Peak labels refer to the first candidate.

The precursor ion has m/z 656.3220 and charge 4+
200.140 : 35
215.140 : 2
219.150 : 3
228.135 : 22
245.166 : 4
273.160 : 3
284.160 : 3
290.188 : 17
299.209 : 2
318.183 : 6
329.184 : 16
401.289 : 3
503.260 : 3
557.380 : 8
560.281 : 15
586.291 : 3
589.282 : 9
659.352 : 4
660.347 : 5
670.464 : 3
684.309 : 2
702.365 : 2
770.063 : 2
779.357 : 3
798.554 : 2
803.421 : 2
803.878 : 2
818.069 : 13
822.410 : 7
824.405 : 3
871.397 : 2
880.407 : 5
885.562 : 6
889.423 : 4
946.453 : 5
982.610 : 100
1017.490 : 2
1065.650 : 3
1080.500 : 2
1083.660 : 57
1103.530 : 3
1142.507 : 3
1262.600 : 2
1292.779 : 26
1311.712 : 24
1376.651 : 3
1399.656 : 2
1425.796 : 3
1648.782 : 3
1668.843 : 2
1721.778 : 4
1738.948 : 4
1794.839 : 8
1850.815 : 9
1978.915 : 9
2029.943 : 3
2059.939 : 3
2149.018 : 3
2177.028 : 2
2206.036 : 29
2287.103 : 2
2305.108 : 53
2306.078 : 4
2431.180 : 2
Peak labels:
586.291 y4
1376.651 y10
803.878 y12++ +TE
1721.778 y13 +D
1850.815 y14 +E
1978.915 y15 +K
2149.018 y17 +GI
2206.036 y18 +G
1103.530 y18++
2305.108 y19 +V
818.069 y20+++ +F
318.183 b2 +[+57.0215]-IF
2287.103 y19-H2O
290.188 a2
228.135 GGI internal
299.209 GIK internal
What it could be: {"[+57.0215]-IFVGGIKEDTEEYNLRDYFEK": 0.80}
Precursor neutral mass: 2621.259 Da

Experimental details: The sample material stems from Homo sapiens. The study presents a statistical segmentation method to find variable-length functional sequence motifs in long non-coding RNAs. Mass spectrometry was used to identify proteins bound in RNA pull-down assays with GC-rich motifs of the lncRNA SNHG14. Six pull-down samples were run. The digestion used trypsin. Instrument = Orbitrap Exploris 480. Note that fragments of known charge are reported as if singly charged.